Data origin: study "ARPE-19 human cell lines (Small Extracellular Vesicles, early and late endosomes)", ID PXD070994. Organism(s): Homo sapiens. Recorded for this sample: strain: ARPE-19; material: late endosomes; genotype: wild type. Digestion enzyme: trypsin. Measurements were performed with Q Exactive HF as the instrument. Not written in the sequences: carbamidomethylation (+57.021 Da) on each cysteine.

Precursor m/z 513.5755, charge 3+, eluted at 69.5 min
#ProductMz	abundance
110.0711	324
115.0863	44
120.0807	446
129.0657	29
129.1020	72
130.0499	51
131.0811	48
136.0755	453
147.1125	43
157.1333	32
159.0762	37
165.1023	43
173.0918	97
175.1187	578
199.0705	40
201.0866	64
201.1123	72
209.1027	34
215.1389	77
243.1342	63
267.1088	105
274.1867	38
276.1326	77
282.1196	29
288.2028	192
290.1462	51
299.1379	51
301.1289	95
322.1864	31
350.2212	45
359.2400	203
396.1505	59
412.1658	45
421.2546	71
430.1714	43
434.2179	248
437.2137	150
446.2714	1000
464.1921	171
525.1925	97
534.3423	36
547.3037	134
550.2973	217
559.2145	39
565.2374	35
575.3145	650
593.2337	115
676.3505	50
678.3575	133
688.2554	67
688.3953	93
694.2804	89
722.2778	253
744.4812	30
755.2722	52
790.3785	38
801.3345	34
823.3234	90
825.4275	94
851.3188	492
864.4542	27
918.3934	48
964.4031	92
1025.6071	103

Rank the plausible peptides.
YYHEEELESALR - high, 99%

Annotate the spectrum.
H immonium at 110.0711; internal SA-CO at 131.0811; Y immonium at 136.0755; internal SA at 159.0762; y1 at 175.1187; internal EL-CO at 215.1389; internal EL at 243.1342; internal HE at 267.1088; y2 at 288.2028; a2 at 299.1379; internal YH at 301.1289; y3 at 359.2400; internal HEE at 396.1505; internal YHE at 430.1714; y4 at 446.2714; b3 at 464.1921; internal HEEE at 525.1925; internal YHEE at 559.2145; a4 at 565.2374; y5 at 575.3145; b4 at 593.2337; y6 at 688.3953; a5 at 694.2804; b5 at 722.2778; a6 at 823.3234; b6 at 851.3188; b7 at 964.4031
Looks chimeric with: VIHALSENELCVR [z=3] - y2 at 274.1867; b3 at 350.2212; b4 at 421.2546; y3 at 434.2179; b5 at 534.3423; y4 at 547.3037; b8 at 864.4542